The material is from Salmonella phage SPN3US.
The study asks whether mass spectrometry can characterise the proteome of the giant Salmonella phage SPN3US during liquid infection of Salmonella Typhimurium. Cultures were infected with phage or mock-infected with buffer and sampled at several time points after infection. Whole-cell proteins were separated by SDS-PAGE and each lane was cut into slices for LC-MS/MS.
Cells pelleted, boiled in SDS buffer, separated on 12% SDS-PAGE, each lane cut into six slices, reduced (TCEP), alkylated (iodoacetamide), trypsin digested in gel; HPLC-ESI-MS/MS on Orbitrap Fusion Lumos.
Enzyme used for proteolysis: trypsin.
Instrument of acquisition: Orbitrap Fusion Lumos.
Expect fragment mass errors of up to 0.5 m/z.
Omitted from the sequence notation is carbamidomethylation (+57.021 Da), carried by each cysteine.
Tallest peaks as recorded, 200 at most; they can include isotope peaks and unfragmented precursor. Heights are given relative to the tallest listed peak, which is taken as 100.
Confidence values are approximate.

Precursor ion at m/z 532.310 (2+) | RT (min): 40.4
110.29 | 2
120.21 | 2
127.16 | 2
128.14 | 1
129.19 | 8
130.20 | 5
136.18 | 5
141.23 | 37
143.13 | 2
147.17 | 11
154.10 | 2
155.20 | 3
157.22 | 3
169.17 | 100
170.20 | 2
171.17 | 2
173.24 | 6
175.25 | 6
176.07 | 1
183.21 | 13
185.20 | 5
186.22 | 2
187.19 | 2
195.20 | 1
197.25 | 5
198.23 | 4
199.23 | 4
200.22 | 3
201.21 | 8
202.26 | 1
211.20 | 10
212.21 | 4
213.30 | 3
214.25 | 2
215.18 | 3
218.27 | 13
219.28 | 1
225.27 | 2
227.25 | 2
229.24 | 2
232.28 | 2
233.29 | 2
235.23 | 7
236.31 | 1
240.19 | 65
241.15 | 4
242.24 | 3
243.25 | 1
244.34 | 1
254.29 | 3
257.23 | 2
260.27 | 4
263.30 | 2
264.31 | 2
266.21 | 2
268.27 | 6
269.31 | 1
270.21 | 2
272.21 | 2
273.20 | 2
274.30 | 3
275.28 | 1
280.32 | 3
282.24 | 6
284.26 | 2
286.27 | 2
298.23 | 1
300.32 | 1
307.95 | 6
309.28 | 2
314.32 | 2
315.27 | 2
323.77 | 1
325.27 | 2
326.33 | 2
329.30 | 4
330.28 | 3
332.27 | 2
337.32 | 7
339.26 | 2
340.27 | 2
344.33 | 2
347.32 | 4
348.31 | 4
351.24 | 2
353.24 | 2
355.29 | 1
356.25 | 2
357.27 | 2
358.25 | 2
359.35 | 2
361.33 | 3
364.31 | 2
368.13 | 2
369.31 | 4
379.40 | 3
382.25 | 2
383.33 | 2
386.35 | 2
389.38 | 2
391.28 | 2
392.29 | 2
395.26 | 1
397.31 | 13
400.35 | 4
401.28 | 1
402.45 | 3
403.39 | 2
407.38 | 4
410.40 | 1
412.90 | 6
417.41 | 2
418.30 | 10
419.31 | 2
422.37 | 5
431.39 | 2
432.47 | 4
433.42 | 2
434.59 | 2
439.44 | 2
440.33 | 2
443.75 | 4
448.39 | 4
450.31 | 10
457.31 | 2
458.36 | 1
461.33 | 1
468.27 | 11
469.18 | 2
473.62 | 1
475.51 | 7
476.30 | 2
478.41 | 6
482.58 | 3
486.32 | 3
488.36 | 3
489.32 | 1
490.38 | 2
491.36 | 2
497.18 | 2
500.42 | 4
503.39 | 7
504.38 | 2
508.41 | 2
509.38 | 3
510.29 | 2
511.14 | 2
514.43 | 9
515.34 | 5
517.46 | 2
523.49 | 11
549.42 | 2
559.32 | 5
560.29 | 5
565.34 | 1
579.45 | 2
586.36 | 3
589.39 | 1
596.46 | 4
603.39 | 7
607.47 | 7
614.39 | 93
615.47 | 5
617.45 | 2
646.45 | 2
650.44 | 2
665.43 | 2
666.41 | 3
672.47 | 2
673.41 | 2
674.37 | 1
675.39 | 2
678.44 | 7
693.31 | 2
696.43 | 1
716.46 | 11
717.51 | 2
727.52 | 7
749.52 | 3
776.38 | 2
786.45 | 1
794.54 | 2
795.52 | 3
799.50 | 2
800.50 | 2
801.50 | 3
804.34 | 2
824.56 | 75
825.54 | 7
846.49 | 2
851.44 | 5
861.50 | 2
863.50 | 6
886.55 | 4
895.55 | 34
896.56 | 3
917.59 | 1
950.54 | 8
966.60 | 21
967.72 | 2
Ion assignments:
147.17 → y1
218.27 → y2
347.32 → y3
418.30 → y4
614.39 → y6
727.52 → y7
824.56 → y8
895.55 → y9
966.60 → y10
169.17 → b2
240.19 → b3
337.32 → b4
450.31 → b5
646.45 → b7
129.19 → y1-H2O
201.21 → y2-NH3
141.23 → a2
523.49 → parent-H2O++
419.31 → y4 iso1
615.47 → y6 iso1
825.54 → y8 iso1
896.56 → y9 iso1
967.72 → y10 iso1
Assignment: PAAPIPVAEAK
Reliability: firm
Could also be: none in contention
Modifications: none; Formula: C49H82N12O14; Theoretical neutral mass: 1062.6073 Da; Backbone bonds with an ion: 9 of 10; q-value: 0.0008; Residues whose order the peaks leave open: P6-V7